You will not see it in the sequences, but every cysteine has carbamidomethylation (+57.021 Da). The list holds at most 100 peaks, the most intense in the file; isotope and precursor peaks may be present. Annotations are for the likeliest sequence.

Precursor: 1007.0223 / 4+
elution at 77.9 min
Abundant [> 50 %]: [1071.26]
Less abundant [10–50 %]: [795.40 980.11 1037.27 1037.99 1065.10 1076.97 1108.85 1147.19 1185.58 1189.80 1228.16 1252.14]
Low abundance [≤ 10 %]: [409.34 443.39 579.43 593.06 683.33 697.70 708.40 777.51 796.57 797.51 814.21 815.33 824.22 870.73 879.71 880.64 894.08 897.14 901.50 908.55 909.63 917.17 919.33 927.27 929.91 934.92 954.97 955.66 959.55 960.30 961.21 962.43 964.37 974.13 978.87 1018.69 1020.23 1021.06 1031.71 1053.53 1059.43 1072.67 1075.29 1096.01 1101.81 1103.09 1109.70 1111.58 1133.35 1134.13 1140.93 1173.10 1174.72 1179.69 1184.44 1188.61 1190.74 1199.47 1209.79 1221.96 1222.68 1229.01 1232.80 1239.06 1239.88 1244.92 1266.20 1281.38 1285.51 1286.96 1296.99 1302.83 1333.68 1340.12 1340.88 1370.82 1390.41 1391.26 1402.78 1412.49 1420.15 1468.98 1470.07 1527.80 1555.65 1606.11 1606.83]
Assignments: 1071.26 [y30³⁺ or y9], 1185.58 [y33³⁺], 1189.80 [y21²⁺], 1076.97 [y19²⁺], 1037.99 [y29³⁺], 1252.14 [y35³⁺ or b36³⁺], 795.40 [y7], 1340.12 [y24²⁺], 1222.68 [y34-H2O³⁺ or y34-NH3³⁺], 908.55 [y8], 1179.69 [y33-H2O³⁺], 927.27 [y16²⁺], 579.43 [y5], 796.57 [y7 isotope], 909.63 [y8 isotope], 708.40 [y6], 683.33 [b7-H2O], 1370.82 [y12], 409.34 [y3]
First choice: VATAQDDITGDGTTSN(+0.98)VLIIGELLKQADLYISEGLHPR
Assignment confidence: tentative
Runners-up: VATAQDDITGDGTTSNVLIIGELLKQ(+0.98)ADLYISEGLHPR, doubtful; VATAQ(+0.98)DDITGDGTTSNVLIIGELLKQADLYISEGLHPR, doubtful

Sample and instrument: Source species: Bos taurus. Recorded for this sample: material: granulosa cells; setting: small antral follicles 3-6 mm; extract: SDS-PAGE 10 bands, in-gel trypsin digest. The digestion used trypsin. Data were collected on LTQ Orbitrap Velos. Expect fragment mass errors of up to 0.5 m/z.